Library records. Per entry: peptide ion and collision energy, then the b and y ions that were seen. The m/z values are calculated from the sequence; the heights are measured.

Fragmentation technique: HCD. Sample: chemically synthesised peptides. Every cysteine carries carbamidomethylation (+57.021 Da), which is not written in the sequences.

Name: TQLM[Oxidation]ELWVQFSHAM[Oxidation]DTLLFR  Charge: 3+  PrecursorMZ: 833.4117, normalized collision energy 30
175.119 <239> y(1)
230.114 <999> b(2)
322.187 <43> y(2)
343.198 <239> b(3)
490.233 <65> b(4)
560.284 <87> y(9)++
603.800 <87> y(10)++
649.403 <261> y(5)
677.335 <152> y(11)++
741.364 <65> y(12)++
790.898 <282> y(13)++
883.938 <456> y(14)++
911.466 <65> y(7)
940.480 <261> y(15)++
982.503 <217> y(8)
1005.001 <217> y(16)++
1078.519 <152> y(17)++
1119.562 <87> y(9)
1135.061 <195> y(18)++
1206.594 <87> y(10)
1353.662 <65> y(11)
1481.721 <87> y(12)

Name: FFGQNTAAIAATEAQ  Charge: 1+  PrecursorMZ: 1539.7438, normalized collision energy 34
147.076 <277> y(1)
218.114 <384> y(2)
295.144 <860> b(2)
352.166 <369> b(3)
480.224 <999> b(4)
519.241 <215> y(5)
594.267 <461> b(5)
695.315 <261> b(6)
766.352 <538> b(7)
837.389 <692> b(8)
950.473 <307> b(9)

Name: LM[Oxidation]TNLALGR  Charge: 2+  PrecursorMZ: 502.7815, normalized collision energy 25
175.119 <20> y(1)
232.140 <110> y(2)
261.127 <270> b(2)
345.224 <100> y(3)
362.174 <50> b(3)
416.262 <210> y(4)
446.239 <130> y(8)++
476.217 <30> b(4)
529.346 <100> y(5)
589.301 <40> b(5)
643.389 <160> y(6)
660.339 <20> b(6)
744.436 <999> y(7)
891.472 <70> y(8)

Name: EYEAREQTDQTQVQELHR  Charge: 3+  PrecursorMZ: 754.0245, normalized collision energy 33
175.119 <500> y(1)
293.113 <140> b(2)
312.178 <300> y(2)
341.685 <20> y(5)++
391.219 <30> y(6)++
422.156 <40> b(3)
425.262 <350> y(3)
455.249 <20> y(7)++
505.773 <40> y(8)++
554.305 <430> y(4)
625.768 <30> b(10)++
649.294 <130> b(5)
676.292 <80> b(11)++
682.363 <999> y(5)
740.321 <20> b(12)++
778.337 <80> b(6)
781.432 <899> y(6)
789.855 <20> b(13)++
884.440 <40> y(14)++
906.395 <150> b(7)
909.490 <450> y(7)
919.959 <100> y(15)++
984.480 <200> y(16)++
1007.443 <130> b(8)
1010.538 <350> y(8)
1043.477 <10> b(17)++
1066.012 <30> y(17)++
1122.470 <470> b(9)
1138.596 <70> y(9)
1250.528 <130> b(10)
1253.623 <40> y(10)
1351.576 <100> b(11)
1354.671 <10> y(11)
1479.635 <50> b(12)
1578.703 <20> b(13)

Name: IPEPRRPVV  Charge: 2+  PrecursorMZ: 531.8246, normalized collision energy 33
118.086 <10> y(1)
211.144 <50> b(2)
314.207 <50> y(3)
340.187 <40> b(3)
362.235 <999> y(6)++
375.224 <90> b(6)++
426.756 <30> y(7)++
470.309 <40> y(4)
473.285 <80> b(8)++
475.283 <470> y(8)++
593.341 <20> b(5)
723.462 <60> y(6)
749.442 <30> b(6)
852.505 <30> y(7)
949.558 <40> y(8)

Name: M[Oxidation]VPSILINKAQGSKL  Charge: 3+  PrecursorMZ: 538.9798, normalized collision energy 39
132.102 <154> y(1)
247.111 <692> b(2)
260.197 <538> y(2)
344.164 <154> b(3)
347.229 <154> y(3)
404.250 <384> y(4)
423.246 <154> y(8)++
479.788 <154> y(9)++
532.309 <307> y(5)
536.330 <230> y(10)++
603.346 <845> y(6)
636.388 <154> y(12)++
684.914 <154> y(13)++
731.441 <461> y(7)
845.484 <999> y(8)
958.568 <845> y(9)
1071.652 <615> y(10)
1184.736 <154> y(11)
1271.768 <154> y(12)

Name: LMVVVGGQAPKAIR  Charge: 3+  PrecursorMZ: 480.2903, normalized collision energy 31
175.119 <50> y(1)
245.132 <460> b(2)
288.203 <10> y(2)
292.698 <30> y(5)++
328.216 <20> y(6)++
344.200 <150> b(3)
359.240 <20> y(3)
392.245 <20> y(7)++
420.756 <100> y(8)++
443.269 <40> b(4)
449.267 <629> y(9)++
487.335 <10> y(4)
498.801 <999> y(10)++
548.335 <450> y(11)++
584.388 <290> y(5)
597.870 <320> y(12)++
655.425 <160> y(6)
663.390 <60> y(13)++
783.484 <40> y(7)
840.505 <70> y(8)
897.526 <440> y(9)
996.595 <220> y(10)
1095.663 <20> y(11)

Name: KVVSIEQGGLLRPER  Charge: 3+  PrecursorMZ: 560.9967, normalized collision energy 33
175.119 <50> y(1)
228.171 <40> b(2)
327.239 <30> b(3)
401.214 <40> y(3)
449.267 <20> y(8)++
513.296 <80> y(9)++
577.817 <110> y(10)++
634.359 <100> y(11)++
677.875 <480> y(12)++
727.410 <999> y(13)++
776.944 <380> y(14)++

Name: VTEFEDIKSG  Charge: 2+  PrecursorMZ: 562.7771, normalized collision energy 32
163.071 <200> y(2)
201.123 <729> b(2)
291.166 <999> y(3)
330.166 <130> b(3)
398.198 <60> y(7)++
404.250 <400> y(4)
477.234 <250> b(4)
513.243 <30> y(9)++
519.277 <340> y(5)
606.277 <180> b(5)
648.320 <390> y(6)
721.304 <70> b(6)
795.388 <749> y(7)
924.431 <609> y(8)
1025.479 <450> y(9)

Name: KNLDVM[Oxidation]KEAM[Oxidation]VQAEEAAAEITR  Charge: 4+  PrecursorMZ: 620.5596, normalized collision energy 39
175.119 <999> y(1)
276.167 <231> y(2)
356.229 <61> b(3)
389.251 <461> y(3)
398.195 <46> b(10)+++
471.256 <169> b(4)
518.293 <599> y(4)
523.271 <154> b(9)++
570.325 <123> b(5)
588.293 <46> y(16)+++
589.330 <814> y(5)
596.789 <231> b(10)++
646.323 <108> b(11)++
660.367 <645> y(6)
710.352 <123> b(12)++
717.360 <108> b(6)
731.405 <415> y(7)
745.871 <61> b(13)++
746.364 <92> y(20)+++
810.392 <92> b(14)++
845.455 <461> b(7)
860.447 <215> y(8)
989.490 <92> y(9)
1060.527 <61> y(10)

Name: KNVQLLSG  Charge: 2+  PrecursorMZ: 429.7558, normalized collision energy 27
163.071 <909> y(2)
235.640 <60> b(4)++
243.145 <20> b(2)
276.155 <60> y(3)
292.182 <60> b(5)++
342.214 <50> b(3)
348.724 <30> b(6)++
389.239 <10> y(4)
392.240 <170> b(7)++
470.272 <280> b(4)
517.298 <10> y(5)
583.356 <999> b(5)
696.440 <549> b(6)
783.472 <10> b(7)

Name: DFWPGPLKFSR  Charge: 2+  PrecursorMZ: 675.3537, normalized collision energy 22
451.266 <999> y(8)++
544.306 <500> y(9)++
617.840 <333> y(10)++
901.525 <999> y(8)

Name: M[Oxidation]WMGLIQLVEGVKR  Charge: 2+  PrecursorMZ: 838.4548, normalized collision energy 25
175.119 <250> y(1)
334.122 <749> b(2)
459.304 <250> y(4)
465.162 <500> b(3)
588.346 <500> y(5)
635.268 <500> b(5)
687.415 <250> y(6)
748.352 <250> b(6)
800.499 <500> y(7)
928.557 <999> y(8)
1041.641 <749> y(9)
1211.747 <999> y(11)
1342.787 <500> y(12)